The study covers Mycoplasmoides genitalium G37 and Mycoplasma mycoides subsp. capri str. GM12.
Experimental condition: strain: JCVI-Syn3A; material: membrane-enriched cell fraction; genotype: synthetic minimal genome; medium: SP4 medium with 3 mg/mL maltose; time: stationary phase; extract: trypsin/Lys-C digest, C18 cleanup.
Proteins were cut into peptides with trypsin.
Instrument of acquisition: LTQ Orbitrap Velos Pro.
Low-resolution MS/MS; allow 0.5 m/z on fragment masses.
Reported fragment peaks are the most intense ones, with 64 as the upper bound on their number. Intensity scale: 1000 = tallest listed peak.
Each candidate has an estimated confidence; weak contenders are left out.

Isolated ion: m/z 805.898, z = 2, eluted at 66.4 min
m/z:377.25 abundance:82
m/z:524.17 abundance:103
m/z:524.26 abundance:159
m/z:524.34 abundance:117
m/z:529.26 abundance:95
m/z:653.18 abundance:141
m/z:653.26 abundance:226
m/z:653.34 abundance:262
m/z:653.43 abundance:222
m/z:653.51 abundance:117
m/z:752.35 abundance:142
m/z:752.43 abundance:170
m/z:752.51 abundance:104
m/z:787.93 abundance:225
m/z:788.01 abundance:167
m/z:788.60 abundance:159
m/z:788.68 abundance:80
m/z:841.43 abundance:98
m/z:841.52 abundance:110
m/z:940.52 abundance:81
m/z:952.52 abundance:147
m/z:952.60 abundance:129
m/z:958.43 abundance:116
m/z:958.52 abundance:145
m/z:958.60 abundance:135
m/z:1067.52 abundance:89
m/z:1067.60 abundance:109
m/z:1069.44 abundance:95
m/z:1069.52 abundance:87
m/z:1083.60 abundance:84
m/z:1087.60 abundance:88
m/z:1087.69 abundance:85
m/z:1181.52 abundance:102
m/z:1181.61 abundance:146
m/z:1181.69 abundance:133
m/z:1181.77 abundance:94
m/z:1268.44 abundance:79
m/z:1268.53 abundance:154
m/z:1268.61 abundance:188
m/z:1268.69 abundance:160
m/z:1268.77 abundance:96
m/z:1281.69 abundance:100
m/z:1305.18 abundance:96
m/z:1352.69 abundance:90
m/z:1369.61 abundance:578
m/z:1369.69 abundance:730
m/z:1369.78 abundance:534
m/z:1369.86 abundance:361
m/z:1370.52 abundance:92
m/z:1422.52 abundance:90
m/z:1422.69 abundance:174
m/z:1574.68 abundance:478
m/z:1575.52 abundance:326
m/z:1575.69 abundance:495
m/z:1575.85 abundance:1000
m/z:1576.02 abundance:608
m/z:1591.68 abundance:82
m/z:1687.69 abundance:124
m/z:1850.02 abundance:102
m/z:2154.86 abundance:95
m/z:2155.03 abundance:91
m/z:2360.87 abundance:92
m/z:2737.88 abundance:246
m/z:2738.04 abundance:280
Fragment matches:
377.25 → y3
524.26 → y4
653.34 → y5
752.43 → y6
952.52 → y8
1067.60 → y9
1181.61 → y10
1268.61 → y11
1369.69 → y12
958.52 → b9
1087.60 → b10
1352.69 → y12-NH3
1422.69 → y13-H2O
841.52 → b8-H2O
940.52 → b9-H2O
1069.44 → b10-H2O
ID: [Carbamidomethyl]-IATSNDSLVEFTEK
Assignment confidence: 0.70
Precursor neutral mass: 1609.781 Da